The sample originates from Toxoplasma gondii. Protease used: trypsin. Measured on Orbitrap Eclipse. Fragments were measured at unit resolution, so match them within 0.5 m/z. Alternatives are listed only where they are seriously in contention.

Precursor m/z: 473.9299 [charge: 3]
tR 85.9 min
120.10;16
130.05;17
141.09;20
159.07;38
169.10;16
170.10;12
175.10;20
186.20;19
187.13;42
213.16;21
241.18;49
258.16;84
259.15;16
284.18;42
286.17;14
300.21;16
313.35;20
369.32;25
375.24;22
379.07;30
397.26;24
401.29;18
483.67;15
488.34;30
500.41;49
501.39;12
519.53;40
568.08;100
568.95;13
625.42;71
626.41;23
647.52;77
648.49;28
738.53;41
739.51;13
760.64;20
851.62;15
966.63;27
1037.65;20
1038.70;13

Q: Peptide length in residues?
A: Residue count: 12.

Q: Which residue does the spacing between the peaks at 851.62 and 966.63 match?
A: A difference of 115.01 is observed; it matches aspartate (D), residue mass 115.03.

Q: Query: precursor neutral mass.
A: 1418.768 Da, i.e. (m/z − 1.00728) × 3.

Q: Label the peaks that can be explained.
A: y1 = 175.10 | y3 = 375.24 | y4 = 488.34 | y5 = 625.42 | y5^2 = 313.35 | y6 = 738.53 | y7 = 851.62 | y8 = 966.63 | y8^2 = 483.67 | y9 = 1037.65 | y9^2 = 519.53 | y10^2 = 568.08 | y10^3 = 379.07 | b2 = 286.17 | a2 = 258.16 | Imm-W = 159.07 | y5+i = 626.41 | y6+i = 739.51 | y9+i = 1038.70

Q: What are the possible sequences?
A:
1. WVPADLLHLAER [99%]

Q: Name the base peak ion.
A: The annotation at m/z 568.08 is y10^2, which stands for the last 10 residues (PADLLHLAER), charge 2+.